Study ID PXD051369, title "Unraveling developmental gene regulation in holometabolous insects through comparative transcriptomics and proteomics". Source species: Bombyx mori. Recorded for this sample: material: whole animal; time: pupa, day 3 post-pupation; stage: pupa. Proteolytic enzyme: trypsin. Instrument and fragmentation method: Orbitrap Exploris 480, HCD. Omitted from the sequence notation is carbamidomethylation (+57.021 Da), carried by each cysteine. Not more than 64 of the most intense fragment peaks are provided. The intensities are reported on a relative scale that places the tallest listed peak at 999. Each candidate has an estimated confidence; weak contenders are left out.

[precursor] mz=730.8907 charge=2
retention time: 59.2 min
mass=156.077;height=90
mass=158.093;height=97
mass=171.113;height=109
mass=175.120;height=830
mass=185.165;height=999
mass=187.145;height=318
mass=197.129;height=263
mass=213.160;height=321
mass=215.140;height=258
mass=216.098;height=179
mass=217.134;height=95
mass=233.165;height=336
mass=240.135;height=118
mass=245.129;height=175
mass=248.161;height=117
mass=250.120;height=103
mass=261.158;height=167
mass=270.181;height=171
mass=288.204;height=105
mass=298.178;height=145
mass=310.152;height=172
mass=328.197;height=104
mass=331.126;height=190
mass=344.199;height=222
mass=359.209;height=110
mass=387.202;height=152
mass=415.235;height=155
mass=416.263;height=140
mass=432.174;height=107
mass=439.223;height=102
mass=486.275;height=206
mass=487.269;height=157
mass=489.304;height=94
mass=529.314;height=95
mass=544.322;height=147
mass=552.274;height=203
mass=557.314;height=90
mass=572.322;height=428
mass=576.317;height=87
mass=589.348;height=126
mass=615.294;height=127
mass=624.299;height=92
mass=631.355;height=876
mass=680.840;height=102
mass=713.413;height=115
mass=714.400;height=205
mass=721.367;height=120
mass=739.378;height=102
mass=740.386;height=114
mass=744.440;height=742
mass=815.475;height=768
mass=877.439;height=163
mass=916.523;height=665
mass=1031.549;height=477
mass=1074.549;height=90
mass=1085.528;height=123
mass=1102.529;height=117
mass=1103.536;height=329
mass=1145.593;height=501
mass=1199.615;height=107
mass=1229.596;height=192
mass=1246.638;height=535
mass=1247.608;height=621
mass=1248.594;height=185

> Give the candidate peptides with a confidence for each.
LTTNDTALSQQLR
Assignment confidence: firm
Next best: n/a

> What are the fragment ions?
175.120 is y1 +R, 288.204 is y2 +L, 416.263 is y3 +Q, 544.322 is y4 +Q, 631.355 is y5 +S, 744.440 is y6 +L, 815.475 is y7 +A, 916.523 is y8 +T, 1031.549 is y9 +D, 1145.593 is y10 +N, 1246.638 is y11 +T, 215.140 is b2 +LT, 158.093 is y1-NH3, 197.129 is b2-H2O, 298.178 is b3-H2O, 187.145 is a2, 216.098 is internal TN, 331.126 is internal TND, 432.174 is internal TTND